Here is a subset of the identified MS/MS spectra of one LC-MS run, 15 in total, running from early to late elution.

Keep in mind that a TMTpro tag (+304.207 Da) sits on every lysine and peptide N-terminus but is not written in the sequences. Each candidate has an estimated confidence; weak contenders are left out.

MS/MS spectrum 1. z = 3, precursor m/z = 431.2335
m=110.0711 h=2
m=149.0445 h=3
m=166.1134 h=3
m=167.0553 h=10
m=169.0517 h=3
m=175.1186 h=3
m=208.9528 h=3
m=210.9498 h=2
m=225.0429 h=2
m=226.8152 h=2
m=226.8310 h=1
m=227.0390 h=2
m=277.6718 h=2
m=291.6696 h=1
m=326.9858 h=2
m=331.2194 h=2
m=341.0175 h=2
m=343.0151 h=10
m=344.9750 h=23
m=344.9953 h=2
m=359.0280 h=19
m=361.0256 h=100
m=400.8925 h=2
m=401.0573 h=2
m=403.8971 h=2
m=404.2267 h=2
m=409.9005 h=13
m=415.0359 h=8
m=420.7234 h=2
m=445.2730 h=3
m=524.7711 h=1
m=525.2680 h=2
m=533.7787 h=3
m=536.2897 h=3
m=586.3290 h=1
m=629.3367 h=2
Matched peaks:
y1 +R: 175.1186
y2 +R: 331.2194
y2 2+: 166.1134
y7 2+: 420.7234
y5-NH3: 629.3367
b2-CH4SO: 445.2730
p-CH4SO 3+: 409.9005
imm H: 110.0711
Rank 1: M[Oxidation]GHSIDRR
Assignment confidence: very likely
Cleavages seen: 3 of 7

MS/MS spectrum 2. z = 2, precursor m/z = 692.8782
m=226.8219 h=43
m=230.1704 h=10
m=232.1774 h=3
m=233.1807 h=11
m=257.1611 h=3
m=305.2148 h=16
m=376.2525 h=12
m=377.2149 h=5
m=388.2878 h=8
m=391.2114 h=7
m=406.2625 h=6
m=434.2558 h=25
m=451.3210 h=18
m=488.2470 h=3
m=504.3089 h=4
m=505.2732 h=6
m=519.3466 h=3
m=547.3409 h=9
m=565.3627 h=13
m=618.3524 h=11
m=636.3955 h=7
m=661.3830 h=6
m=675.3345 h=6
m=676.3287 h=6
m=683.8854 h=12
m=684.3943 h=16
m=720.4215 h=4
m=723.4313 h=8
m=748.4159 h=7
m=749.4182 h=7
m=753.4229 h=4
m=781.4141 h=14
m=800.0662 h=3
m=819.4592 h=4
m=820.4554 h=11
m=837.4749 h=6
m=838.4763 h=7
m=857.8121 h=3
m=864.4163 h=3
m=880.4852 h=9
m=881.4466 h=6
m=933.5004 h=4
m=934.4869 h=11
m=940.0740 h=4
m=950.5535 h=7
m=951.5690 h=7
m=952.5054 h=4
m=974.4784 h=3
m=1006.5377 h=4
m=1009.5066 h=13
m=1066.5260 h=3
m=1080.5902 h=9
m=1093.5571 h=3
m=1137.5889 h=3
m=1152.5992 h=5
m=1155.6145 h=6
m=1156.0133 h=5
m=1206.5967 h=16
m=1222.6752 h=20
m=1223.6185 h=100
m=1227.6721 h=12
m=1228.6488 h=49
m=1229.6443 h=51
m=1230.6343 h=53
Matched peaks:
y5: 505.2732
y8 +NYV: 881.4466
y9 +Q: 1009.5066
b1 +A: 376.2525
b2 +Q: 504.3089
b3 +N: 618.3524
b4 +Y: 781.4141
b5 +V: 880.4852
y2-NH3: 257.1611
y5-NH3: 488.2470
y8-NH3: 864.4163
b8-H2O: 1093.5571
a4: 753.4229
cleaved tag: 305.2148
Rank 1: AQNYVGSSVR
Assignment confidence: very likely
Cleavages seen: 5 of 9
Further peaks fit a co-eluting peptide: ELNSANK, charge 2, m/z 692.41; its peaks: y1 451.3210, b2 547.3409, y2 565.3627, y3 636.3955, b3 661.3830, y4 723.4313, b4 748.4159, y5 837.4749, b6 933.5004, y6 950.5535

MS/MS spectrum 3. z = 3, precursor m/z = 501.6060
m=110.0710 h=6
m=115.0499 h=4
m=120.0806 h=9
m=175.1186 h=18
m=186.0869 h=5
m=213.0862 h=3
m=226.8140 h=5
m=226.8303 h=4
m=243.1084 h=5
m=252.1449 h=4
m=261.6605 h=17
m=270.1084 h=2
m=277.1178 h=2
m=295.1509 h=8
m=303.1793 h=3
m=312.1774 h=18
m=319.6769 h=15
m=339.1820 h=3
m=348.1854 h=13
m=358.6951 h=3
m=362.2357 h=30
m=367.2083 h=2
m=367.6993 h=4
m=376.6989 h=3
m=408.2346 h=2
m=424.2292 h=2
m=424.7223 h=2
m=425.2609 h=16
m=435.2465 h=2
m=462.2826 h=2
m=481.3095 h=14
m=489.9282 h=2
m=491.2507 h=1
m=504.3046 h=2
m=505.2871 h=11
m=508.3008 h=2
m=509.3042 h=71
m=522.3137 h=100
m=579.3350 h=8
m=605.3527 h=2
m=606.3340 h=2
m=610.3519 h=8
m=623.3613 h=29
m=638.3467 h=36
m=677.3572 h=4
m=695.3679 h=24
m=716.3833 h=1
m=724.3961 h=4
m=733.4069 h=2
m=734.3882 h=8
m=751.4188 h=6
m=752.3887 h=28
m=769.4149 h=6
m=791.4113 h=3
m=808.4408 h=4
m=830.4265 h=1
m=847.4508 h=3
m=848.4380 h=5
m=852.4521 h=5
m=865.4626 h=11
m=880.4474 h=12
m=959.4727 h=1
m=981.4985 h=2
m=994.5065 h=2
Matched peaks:
y1 +R: 175.1186
y2 +H: 312.1774
y3 +L: 425.2609
y4 +P: 522.3137
y4 2+: 261.6605
y5 +T: 623.3613
y6 +Q: 751.4188
y7 +G: 808.4408
y8 +G: 865.4626
y9 +E: 994.5065
b1 +G: 362.2357
b2 +F: 509.3042
b3 +E: 638.3467
b4 +G: 695.3679
b5 +G: 752.3887
b6 +Q: 880.4474
b7 +T: 981.4985
y2-NH3: 295.1509
y3-NH3: 408.2346
y4-H2O: 504.3046
y4-NH3: 505.2871
y5-H2O: 605.3527
y5-NH3: 606.3340
y5-H2O 2+: 303.1793
y6-H2O: 733.4069
y6-H2O 2+: 367.2083
y6-NH3 2+: 367.6993
y7-NH3: 791.4113
y8-H2O: 847.4508
y8-NH3: 848.4380
y8-H2O 2+: 424.2292
y8-NH3 2+: 424.7223
b4-H2O: 677.3572
a2: 481.3095
a3: 610.3519
a5: 724.3961
a6: 852.4521
int. GG: 115.0499
int. GQ: 186.0869
int. GGQ: 243.1084
int. FE: 277.1178
imm H: 110.0710
imm F: 120.0806
Rank 1: GFEGGQTPLHR
Assignment confidence: near certain
Cleavages seen: 10 of 10

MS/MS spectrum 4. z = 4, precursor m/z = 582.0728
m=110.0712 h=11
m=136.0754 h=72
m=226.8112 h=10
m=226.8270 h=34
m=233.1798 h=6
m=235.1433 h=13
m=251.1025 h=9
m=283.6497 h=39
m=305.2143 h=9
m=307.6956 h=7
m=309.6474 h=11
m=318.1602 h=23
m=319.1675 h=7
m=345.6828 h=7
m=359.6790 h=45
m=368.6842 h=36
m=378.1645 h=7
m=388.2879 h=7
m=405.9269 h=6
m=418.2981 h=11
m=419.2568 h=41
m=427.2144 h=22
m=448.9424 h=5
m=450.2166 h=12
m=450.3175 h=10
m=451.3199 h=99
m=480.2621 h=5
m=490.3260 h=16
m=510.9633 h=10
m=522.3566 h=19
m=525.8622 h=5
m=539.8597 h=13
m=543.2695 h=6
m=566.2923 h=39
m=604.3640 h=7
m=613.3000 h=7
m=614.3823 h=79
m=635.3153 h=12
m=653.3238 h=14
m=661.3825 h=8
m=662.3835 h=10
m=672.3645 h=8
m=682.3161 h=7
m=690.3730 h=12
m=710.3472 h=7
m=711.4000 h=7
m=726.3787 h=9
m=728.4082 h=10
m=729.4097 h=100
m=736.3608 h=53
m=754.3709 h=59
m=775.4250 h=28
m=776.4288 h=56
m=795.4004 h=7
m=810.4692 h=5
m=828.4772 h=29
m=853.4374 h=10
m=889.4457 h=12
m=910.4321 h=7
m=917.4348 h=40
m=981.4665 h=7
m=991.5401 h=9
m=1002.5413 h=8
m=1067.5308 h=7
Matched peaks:
y5: 682.3161
y6 +L: 795.4004
y8 +GE: 981.4665
b3 2+ +ELK: 490.3260
b4 2+ +V: 539.8597
b5 3+ +H: 405.9269
b6 3+ +E: 448.9424
b8 3+ +GE: 510.9633
imm H: 110.0712
imm Y: 136.0754
cleaved tag: 305.2143
Rank 1: ELKVHEGELYNETR
Assignment confidence: very likely
Cleavages seen: 6 of 13
Further peaks fit a co-eluting peptide: NM[Oxidation]STYVDYK, charge 3, m/z 582.31; its peaks: y1 451.3199, b2 566.2923, y2 614.3823, b3 653.3238, y3 729.4097, b4 754.3709, y4 828.4772, b5 917.4348, y5 991.5401

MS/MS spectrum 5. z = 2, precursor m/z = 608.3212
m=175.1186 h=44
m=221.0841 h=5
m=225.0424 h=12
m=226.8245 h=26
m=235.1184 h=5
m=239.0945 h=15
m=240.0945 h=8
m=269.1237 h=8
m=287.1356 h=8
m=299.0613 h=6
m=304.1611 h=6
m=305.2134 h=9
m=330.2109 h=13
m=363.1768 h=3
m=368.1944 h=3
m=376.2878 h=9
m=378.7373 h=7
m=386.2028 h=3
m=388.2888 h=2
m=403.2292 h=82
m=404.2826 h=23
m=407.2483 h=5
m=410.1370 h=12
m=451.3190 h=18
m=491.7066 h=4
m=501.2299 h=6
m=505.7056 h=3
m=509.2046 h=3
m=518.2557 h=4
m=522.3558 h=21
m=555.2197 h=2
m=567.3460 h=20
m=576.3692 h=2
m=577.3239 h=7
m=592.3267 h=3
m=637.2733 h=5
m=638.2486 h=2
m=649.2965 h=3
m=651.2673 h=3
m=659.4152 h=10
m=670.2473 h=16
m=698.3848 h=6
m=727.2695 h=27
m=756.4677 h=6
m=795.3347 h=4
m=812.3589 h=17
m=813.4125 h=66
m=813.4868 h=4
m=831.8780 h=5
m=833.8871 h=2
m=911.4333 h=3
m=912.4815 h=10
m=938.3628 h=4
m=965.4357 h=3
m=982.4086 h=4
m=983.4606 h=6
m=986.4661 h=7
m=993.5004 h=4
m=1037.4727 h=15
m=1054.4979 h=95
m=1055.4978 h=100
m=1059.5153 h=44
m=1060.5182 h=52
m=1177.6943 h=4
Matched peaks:
y1 +R: 175.1186
y2 +E: 304.1611
y3 +V: 403.2292
y4 +D: 518.2557
y5 +M: 649.2965
y6 +Y: 812.3589
b1 +V: 404.2826
b2 +Y: 567.3460
b3 +M: 698.3848
b4 +D: 813.4125
b5 +V: 912.4815
y2-NH3: 287.1356
y3-NH3: 386.2028
y4-NH3: 501.2299
y6-NH3: 795.3347
a1: 376.2878
int. YMD: 410.1370
int. YMDV: 509.2046
cleaved tag: 305.2134
Rank 1: VYMDVER
Assignment confidence: near certain
Cleavages seen: 6 of 6

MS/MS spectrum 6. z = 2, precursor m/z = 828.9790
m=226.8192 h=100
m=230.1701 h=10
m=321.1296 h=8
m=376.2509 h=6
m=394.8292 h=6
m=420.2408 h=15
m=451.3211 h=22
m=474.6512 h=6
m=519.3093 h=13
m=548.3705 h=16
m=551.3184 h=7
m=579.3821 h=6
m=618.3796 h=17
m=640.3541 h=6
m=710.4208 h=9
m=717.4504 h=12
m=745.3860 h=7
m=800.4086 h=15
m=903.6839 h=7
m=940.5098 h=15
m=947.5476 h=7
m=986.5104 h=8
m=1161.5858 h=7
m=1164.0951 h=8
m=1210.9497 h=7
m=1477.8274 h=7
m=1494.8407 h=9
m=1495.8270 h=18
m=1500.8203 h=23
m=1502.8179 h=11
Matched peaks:
y1 +K: 451.3211
y2 +Q: 579.3821
y3 +M: 710.4208
y5 +TE: 940.5098
b1 +D: 420.2408
b2 +V: 519.3093
b3 +V: 618.3796
b4 +V: 717.4504
b6 +TE: 947.5476
Rank 1: DVVVTEMQK
Assignment confidence: near certain
Cleavages seen: 7 of 8

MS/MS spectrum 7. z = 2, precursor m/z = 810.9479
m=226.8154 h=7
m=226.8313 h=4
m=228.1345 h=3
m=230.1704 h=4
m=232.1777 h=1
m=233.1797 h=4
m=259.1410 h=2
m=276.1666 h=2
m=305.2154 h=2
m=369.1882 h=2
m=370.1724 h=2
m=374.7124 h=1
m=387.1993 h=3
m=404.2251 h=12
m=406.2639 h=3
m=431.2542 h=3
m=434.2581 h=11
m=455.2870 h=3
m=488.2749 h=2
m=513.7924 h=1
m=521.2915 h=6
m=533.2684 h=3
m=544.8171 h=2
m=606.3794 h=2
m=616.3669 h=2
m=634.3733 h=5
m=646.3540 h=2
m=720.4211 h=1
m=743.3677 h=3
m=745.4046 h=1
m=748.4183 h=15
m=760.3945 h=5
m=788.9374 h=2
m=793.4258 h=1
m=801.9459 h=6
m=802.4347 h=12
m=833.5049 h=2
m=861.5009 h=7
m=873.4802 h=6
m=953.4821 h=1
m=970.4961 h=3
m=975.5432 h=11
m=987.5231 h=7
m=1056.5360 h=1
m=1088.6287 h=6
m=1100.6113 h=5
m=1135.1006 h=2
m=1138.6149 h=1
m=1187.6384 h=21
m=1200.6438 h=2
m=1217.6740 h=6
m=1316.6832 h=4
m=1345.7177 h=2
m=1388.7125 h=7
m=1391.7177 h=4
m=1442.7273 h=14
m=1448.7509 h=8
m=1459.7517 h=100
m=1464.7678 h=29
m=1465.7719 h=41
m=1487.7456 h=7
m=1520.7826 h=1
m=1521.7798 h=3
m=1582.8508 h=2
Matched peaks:
y2 +TR: 276.1666
y3 +Q: 404.2251
y4 +E: 533.2684
y5 +L: 646.3540
y6 +N: 760.3945
y7 +L: 873.4802
y8 +N: 987.5231
y9 +L: 1100.6113
y10 +S: 1187.6384
b1 +E: 434.2581
b2 +S: 521.2915
b3 +L: 634.3733
b4 +N: 748.4183
b5 +L: 861.5009
b6 +N: 975.5432
b7 +L: 1088.6287
b8 +E: 1217.6740
y2-NH3: 259.1410
y3-NH3: 387.1993
y6-NH3: 743.3677
y8-NH3: 970.4961
b3-H2O: 616.3669
b8-NH3: 1200.6438
a1: 406.2639
a3: 606.3794
a4: 720.4211
a5: 833.5049
p-H2O 2+: 801.9459
p-NH3 2+: 802.4347
cleaved tag: 305.2154
Rank 1: ESLNLNLEQTR
Assignment confidence: near certain
Cleavages seen: 9 of 10

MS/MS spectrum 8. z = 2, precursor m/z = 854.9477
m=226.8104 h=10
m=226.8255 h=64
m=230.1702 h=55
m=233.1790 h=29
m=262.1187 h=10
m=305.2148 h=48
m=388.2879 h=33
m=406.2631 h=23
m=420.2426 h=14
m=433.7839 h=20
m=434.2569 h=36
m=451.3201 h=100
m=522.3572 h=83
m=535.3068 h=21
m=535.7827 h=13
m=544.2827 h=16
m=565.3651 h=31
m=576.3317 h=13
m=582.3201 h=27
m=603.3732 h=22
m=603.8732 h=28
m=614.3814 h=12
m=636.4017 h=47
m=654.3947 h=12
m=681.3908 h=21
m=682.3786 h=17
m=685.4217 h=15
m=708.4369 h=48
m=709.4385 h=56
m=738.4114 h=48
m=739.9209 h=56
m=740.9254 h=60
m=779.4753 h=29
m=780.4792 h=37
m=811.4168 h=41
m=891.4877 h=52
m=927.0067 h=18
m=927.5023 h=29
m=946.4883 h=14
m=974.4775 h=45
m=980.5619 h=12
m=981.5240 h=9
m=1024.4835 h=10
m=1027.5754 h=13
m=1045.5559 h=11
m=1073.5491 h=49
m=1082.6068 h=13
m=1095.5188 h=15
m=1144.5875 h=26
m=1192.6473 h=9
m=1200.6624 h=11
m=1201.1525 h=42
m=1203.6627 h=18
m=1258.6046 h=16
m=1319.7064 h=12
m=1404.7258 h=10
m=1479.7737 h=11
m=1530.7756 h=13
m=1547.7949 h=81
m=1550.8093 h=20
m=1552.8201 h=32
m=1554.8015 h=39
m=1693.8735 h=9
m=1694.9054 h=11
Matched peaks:
y1 +K: 451.3201
y2 +Y: 614.3814
y3 +A: 685.4217
b1 +D: 420.2426
b3 +GV: 576.3317
b7: 1024.4835
b8 +A: 1095.5188
cleaved tag: 305.2148
Rank 1: DGVEMGMAYK
Assignment confidence: very likely
Cleavages seen: 5 of 9
Further peaks fit a co-eluting peptide: TEFEYVANK, charge 2, m/z 854.97; its peaks: b2 535.3068, y2 565.3651, y3 636.4017, b3 682.3786, b4 811.4168, b5 974.4775, y6 1027.5754, b6 1073.5491, b7 1144.5875

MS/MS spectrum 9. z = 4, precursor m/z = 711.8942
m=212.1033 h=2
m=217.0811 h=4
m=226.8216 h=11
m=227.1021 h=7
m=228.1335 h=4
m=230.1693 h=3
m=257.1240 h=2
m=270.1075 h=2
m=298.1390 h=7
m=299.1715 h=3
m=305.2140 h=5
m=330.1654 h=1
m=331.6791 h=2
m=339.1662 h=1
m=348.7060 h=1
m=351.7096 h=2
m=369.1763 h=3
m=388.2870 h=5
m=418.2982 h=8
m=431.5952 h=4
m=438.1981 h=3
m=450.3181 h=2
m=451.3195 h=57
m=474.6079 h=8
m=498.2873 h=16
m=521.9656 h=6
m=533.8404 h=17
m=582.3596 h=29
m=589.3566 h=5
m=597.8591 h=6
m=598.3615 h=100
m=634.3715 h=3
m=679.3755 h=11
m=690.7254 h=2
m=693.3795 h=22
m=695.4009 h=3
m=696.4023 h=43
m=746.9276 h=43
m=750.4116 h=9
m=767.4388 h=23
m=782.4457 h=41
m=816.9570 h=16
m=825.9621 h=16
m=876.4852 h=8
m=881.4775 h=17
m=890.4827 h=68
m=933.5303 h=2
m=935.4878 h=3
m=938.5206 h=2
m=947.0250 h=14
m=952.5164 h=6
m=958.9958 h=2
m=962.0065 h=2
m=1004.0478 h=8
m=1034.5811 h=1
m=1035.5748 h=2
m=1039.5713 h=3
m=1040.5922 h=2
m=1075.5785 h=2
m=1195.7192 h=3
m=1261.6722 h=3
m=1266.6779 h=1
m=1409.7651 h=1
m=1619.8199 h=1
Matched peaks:
y1 +K: 451.3195
y2 +M: 582.3596
y3 +N: 696.4023
y3 2+: 348.7060
y4 +A: 767.4388
y6 +NA: 952.5164
b1 +L: 418.2982
b3 +SE: 634.3715
b4 2+ +K: 533.8404
b5 +E: 1195.7192
b5 2+: 598.3615
b8 2+ +PEA: 746.9276
b9 2+ +A: 782.4457
b10 2+ +S: 825.9621
b11 2+ +E: 890.4827
b12 2+ +L: 947.0250
b13 2+ +N: 1004.0478
b14 2+ +A: 1039.5713
y3-NH3: 679.3755
y4-NH3: 750.4116
y6-NH3: 935.4878
b5-H2O 2+: 589.3566
b10-H2O 2+: 816.9570
b11-H2O 2+: 881.4775
b12-NH3 2+: 938.5206
int. SE: 217.0811
int. EP: 227.1021
int. LN: 228.1335
int. NAA: 257.1240
int. PEA: 298.1390
int. LNA: 299.1715
int. SEL: 330.1654
int. PEAA: 369.1763
cleaved tag: 305.2140
Rank 1: LSEKEPEAASELNAANMK
Assignment confidence: near certain
Cleavages seen: 14 of 17

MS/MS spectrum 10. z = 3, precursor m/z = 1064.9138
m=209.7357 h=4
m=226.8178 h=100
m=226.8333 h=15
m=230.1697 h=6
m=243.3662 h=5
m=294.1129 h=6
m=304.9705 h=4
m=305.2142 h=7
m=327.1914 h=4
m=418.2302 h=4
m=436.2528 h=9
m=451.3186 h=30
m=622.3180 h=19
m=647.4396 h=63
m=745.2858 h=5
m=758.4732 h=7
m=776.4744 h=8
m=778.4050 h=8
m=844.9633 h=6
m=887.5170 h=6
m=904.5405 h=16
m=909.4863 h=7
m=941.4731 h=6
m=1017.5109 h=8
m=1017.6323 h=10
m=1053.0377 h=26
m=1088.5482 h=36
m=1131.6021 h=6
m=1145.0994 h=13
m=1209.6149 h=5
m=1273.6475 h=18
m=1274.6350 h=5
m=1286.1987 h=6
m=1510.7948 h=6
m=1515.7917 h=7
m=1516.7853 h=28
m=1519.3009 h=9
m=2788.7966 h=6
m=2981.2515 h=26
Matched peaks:
y1 +K: 451.3186
y3 +PV: 647.4396
y4 +E: 776.4744
y5 +Q: 904.5405
y6 +I: 1017.6323
y18 2+: 1286.1987
b1 +M: 436.2528
b3 +AD: 622.3180
b5 +VG: 778.4050
b6 +Y: 941.4731
b10 2+: 844.9633
b11 2+ +E: 909.4863
b13 2+ +SE: 1017.5109
b14 2+ +A: 1053.0377
b15 2+ +A: 1088.5482
b16 2+ +I: 1145.0994
b18 2+ +QE: 1273.6475
y4-H2O: 758.4732
y5-NH3: 887.5170
cleaved tag: 305.2142
Rank 1: MADVGYVSKEESEAAIQEPVK
Assignment confidence: near certain
Cleavages seen: 13 of 20

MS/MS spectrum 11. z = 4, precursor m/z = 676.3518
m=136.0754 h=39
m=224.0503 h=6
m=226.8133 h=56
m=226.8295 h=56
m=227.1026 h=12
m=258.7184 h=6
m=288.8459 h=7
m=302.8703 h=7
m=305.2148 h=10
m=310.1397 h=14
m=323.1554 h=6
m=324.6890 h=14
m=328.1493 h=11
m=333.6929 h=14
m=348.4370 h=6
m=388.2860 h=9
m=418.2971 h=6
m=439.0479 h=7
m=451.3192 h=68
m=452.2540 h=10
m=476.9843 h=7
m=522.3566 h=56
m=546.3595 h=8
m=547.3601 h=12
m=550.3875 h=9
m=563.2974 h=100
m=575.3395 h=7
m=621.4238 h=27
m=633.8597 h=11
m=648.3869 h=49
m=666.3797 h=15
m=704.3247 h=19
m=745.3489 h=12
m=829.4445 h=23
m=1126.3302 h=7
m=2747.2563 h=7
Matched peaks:
y1 +K: 451.3192
y2 +A: 522.3566
y3 +V: 621.4238
y9 2+: 648.3869
b1 +M[Oxidation]: 452.2540
b3 +IT: 666.3797
b4 +Y: 829.4445
int. PET-H2O: 310.1397
int. PET: 328.1493
imm Y: 136.0754
cleaved tag: 305.2148
Rank 1: M[Oxidation]ITYYEDNGIAPETYVAK
Assignment confidence: very likely
Cleavages seen: 7 of 17

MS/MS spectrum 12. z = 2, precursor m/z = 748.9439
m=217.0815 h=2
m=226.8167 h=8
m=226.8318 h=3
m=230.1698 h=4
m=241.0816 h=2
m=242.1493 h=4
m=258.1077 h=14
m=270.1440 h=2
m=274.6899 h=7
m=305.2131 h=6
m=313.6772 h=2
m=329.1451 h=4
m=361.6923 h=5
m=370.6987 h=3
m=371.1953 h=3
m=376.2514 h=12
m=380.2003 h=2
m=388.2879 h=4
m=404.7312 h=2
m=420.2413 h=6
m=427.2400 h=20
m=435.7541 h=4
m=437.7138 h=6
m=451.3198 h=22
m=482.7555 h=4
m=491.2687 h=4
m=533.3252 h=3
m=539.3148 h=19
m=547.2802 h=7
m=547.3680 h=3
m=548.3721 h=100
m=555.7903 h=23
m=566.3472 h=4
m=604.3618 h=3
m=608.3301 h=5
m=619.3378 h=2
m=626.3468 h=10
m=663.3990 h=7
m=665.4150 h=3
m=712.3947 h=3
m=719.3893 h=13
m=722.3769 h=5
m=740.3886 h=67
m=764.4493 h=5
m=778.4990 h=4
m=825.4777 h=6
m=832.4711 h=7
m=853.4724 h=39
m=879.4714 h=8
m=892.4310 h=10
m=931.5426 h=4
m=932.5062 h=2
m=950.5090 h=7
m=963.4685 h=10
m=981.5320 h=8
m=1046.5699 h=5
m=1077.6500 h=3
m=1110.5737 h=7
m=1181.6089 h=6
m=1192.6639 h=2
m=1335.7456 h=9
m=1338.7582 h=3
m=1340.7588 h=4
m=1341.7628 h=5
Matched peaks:
y1 +K: 451.3198
y2 +D: 566.3472
y3 +V: 665.4150
y4 +L: 778.4990
y7 +LAD: 1077.6500
b1 +D: 420.2413
b2 +L: 533.3252
b3 +A: 604.3618
b4 +D: 719.3893
b5 +L: 832.4711
b6 +V: 931.5426
b7 +D: 1046.5699
cleaved tag: 305.2131
Rank 1: DLADLVDK
Assignment confidence: very likely
Cleavages seen: 7 of 7
Further peaks fit a co-eluting peptide: AYSNLQEALADTDPK, charge 3, m/z 748.74; its peaks: b2 539.3148, y2 548.3721, b3 626.3468, y3 663.3990, b4 740.3886, y4 764.4493, b5 853.4724, y5 879.4714, y6 950.5090, b6 981.5320, b7 1110.5737, b8 1181.6089

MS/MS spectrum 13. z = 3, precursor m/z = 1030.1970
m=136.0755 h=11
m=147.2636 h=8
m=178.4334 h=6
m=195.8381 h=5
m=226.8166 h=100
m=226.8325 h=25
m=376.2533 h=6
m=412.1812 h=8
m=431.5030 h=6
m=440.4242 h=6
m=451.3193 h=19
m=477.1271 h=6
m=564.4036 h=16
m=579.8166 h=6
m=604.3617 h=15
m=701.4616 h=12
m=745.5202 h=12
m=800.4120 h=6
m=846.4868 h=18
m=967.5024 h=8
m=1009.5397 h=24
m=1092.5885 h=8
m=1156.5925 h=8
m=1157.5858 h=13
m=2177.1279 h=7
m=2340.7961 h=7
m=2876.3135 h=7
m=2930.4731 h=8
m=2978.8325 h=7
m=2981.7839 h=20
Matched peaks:
y1 +K: 451.3193
y2 +I: 564.4036
y3 +H: 701.4616
b1 +A: 376.2533
b3 +LD: 604.3617
b5 +IE: 846.4868
b7 +YM[Oxidation]: 1156.5925
b7-CH4SO: 1092.5885
int. PAQD: 412.1812
imm Y: 136.0755
Rank 1: ALDIEYM[Oxidation]PAQDYSGLDGVEHIK
Assignment confidence: very likely
Cleavages seen: 7 of 21

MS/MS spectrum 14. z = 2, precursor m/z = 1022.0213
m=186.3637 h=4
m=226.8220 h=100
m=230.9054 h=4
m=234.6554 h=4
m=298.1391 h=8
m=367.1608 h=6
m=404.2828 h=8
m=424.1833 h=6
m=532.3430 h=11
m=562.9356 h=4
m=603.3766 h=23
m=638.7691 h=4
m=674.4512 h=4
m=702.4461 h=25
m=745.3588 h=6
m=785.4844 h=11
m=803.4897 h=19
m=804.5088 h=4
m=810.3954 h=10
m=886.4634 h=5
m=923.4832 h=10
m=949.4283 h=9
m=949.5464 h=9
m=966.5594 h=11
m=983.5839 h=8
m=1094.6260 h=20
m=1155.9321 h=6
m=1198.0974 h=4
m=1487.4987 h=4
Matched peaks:
y9: 949.4283
b1 +V: 404.2828
b2 +Q: 532.3430
b3 +A: 603.3766
b4 +V: 702.4461
b5 +T: 803.4897
b6 +Y: 966.5594
b7 +Q: 1094.6260
b5-H2O: 785.4844
a4: 674.4512
int. PEA: 298.1391
Rank 1: VQAVTYQPEASGNFDL
Assignment confidence: very likely
Cleavages seen: 7 of 15

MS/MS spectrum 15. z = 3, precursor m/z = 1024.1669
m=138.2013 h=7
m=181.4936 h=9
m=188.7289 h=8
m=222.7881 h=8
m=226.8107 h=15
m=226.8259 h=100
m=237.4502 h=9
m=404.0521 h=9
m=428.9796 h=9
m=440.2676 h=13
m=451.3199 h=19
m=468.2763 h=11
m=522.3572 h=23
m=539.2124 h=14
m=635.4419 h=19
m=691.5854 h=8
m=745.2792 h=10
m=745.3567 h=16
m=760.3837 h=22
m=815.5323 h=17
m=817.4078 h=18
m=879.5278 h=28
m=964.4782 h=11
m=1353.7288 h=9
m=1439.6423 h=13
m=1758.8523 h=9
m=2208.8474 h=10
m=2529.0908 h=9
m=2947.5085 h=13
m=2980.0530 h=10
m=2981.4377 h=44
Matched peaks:
y1 +K: 451.3199
y2 +A: 522.3572
y3 +I: 635.4419
y5 +PM[Oxidation]: 879.5278
y5 2+: 440.2676
b1 +Y: 468.2763
b3 +EY: 760.3837
b4 +G: 817.4078
b5 +F: 964.4782
b10: 1439.6423
y5-CH4SO: 815.5323
y9-CH4SO: 1353.7288
int. PYYD: 539.2124
Rank 1: YEYGFDSGDTITPYYDPM[Oxidation]IAK
Assignment confidence: very likely
Cleavages seen: 9 of 20

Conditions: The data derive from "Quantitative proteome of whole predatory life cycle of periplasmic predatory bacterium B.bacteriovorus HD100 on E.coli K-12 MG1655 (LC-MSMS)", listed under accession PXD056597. Sampled organism(s): Bdellovibrio bacteriovorus HD100. Sample conditions: strain: HD100 and K-12 MG1655; material: cell pellet; genotype: wild type; medium: Ca/HEPES buffer. Enzyme: trypsin. What were the spectra measured on? Orbitrap Fusion Lumos.